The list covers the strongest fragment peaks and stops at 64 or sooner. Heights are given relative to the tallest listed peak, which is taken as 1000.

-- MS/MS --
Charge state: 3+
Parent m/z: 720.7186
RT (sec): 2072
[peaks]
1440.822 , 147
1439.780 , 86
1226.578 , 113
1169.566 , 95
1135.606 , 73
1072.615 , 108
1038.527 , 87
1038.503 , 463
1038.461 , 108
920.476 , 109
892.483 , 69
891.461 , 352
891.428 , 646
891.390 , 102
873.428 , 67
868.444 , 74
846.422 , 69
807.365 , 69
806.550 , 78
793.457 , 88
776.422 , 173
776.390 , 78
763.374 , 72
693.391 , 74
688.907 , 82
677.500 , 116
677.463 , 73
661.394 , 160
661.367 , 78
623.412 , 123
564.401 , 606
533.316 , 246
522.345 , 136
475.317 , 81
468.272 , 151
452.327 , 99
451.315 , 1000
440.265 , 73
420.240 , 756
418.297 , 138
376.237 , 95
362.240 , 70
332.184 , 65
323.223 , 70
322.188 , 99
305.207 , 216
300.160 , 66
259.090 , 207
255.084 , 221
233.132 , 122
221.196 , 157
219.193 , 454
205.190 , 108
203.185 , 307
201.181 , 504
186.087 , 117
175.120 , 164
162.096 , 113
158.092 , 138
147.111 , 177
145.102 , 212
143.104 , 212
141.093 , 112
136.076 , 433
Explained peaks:
  451.315 y1 +K(+304.21)
  564.401 y2 +I
  420.240 b1 +(+304.21)-D
  533.316 b2 +L
  661.394 b3 +Q
  776.422 b4 +D
  891.428 b5 +D
  1038.503 b6 +F
  1169.566 b7 +M
  1226.578 b8 +G
  873.428 b5-H2O
  186.087 internal-GGA
Interpretation: (+304.21)-DLQDDFMGGAEIIK(+304.21)
Estimated confidence: very strong, 99%
Alternatives: none
Mass error: -2.5 ppm
Taxon: Arachis hypogaea
Measured neutral mass: 2159.134 Da

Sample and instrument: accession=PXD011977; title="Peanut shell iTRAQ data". The sample derives from Arachis hypogaea. Sample conditions: run type: fraction series; material: shell; extract: high-pH reversed-phase peptide fraction; itraq channels: mixed treatment conditions. Cleavage enzyme: trypsin. The mass spectrometer used for acquisition was TripleTOF 5600.